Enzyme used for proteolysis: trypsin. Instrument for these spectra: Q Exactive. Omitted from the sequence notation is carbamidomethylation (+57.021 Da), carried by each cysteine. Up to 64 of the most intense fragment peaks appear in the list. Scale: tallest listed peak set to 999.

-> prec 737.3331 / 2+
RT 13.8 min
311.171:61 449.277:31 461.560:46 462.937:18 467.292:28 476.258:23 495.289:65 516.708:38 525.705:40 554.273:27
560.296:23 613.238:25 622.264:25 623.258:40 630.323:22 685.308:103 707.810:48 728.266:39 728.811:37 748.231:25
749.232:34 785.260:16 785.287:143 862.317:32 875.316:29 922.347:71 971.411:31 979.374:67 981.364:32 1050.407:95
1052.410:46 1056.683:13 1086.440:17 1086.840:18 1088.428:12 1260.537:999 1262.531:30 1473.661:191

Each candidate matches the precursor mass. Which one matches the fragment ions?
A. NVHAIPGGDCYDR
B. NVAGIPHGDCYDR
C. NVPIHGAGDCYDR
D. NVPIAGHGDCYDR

Choice D (NVPIAGHGDCYDR). Matched b and y ions per candidate: 4 for A, 5 for B, 7 for C and 10 for D.

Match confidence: secure, 99%
Interpreted peaks: y4 at 613.238 | y5 at 728.266 | y6 at 785.287 | y7 at 922.347 | y8 at 979.374 | y9 at 1050.407 | y9 2+ at 525.705 | y11 at 1260.537 | b3 at 311.171 | b5 at 495.289 | y11-NH3 2+ at 622.264 | p-NH3 2+ at 728.811 | p at 1473.661 | internal PIAGH at 476.258